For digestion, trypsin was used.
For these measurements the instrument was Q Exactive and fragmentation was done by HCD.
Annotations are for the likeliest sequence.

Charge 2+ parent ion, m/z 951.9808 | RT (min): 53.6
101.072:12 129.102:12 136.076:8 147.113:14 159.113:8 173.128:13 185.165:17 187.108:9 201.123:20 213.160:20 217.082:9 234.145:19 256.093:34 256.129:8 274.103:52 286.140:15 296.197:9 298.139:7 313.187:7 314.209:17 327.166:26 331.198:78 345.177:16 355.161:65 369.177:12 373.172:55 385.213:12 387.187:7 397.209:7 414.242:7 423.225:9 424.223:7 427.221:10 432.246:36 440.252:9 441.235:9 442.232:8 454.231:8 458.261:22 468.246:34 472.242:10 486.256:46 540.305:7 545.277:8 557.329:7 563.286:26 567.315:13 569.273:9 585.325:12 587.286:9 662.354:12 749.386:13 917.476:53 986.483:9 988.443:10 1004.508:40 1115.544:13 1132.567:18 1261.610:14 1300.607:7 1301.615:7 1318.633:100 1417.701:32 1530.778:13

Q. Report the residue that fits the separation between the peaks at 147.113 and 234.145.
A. A gap of 87.032 fits serine (S), residue mass 87.032.

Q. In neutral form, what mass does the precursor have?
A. A neutral mass of 1901.947 Da follows from (m/z − 1.00728) × 2.

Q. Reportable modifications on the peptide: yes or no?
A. None.

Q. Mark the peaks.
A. {"y13": 1318.633, "y3": 331.198, "b4-H2O": 355.161, "b4": 373.172, "y9": 917.476, "b3": 274.103, "b5": 486.256, "y10": 1004.508, "y4": 432.246, "b3-H2O": 256.093, "b5-H2O": 468.246, "y14": 1417.701, "y5": 563.286, "a5": 458.261, "internal TV": 201.123, "internal VL": 213.160, "y2": 234.145, "y11": 1132.567, "internal VL-CO": 185.165, "internal TVL": 314.209, "a4": 345.177, "internal VGE": 286.140, "y12": 1261.610, "y1": 147.113, "y15": 1530.778, "y7": 749.386, "y11-NH3": 1115.544, "internal TV-CO": 173.128, "b6-H2O": 567.315, "y6": 662.354, "b6": 585.325, "y1-H2O": 129.102, "immonium Q": 101.072, "internal TVL-H2O": 296.197, "internal PASVMT": 587.286, "internal DT": 217.082, "internal SV": 187.108, "b10": 986.483, "internal SPA": 256.129, "y5-H2O": 545.277, "internal SV-CO": 159.113, "y3-H2O": 313.187, "y13-NH3": 1301.615, "a6": 557.329}

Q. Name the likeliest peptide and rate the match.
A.
1. GDTVLVGEQSPASVMTPSK, probability 0.99

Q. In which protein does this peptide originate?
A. FACT complex subunit spt16 (dre4, Q8IRG6), residues 405 to 423.

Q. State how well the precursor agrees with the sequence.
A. The m/z calculates to 951.9775, so the error is +3.5 ppm.

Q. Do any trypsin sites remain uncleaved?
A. No.